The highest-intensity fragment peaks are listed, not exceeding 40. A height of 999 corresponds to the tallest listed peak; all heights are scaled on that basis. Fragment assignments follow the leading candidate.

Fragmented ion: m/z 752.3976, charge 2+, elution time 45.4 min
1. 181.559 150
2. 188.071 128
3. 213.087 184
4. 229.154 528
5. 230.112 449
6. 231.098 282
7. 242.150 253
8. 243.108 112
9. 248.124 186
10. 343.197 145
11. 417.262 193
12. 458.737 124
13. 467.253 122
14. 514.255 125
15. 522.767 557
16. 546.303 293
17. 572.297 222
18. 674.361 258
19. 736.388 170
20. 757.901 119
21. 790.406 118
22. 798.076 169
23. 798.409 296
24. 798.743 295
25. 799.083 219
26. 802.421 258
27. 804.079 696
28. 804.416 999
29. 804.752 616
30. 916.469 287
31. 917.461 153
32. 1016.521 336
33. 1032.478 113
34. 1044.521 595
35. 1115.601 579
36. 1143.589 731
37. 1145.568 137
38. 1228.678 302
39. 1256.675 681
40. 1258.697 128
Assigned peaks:
248.124,y2 +QT
417.262,b3 +RFL
546.303,b4 +E
674.361,b5 +Q
802.421,b6 +Q
916.469,b7 +N
458.737,b7^2
1044.521,b8 +Q
522.767,b8^2
1143.589,b9 +V
572.297,b9^2
1256.675,b10 +L
230.112,y2-H2O
231.098,y2-NH3
343.197,y3-H2O
514.255,b8-NH3^2
1016.521,a8
1115.601,a9
1228.678,a10
242.150,internal-LQ
243.108,internal-QN
Assignment: RFLEQQNQVLQT [99%]
Formula: C65H106N20O21 | Precursor mass error: -2.3 ppm | Matched intensity: 57% | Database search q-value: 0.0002 | Order not fixed by the main ion series: R1-L3, Q11-T12

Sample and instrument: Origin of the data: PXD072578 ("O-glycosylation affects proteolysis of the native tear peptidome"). The biological source of the sample is Homo sapiens. Take into account that no protease digestion was applied to these peptides. Acquired on Orbitrap Eclipse with HCD.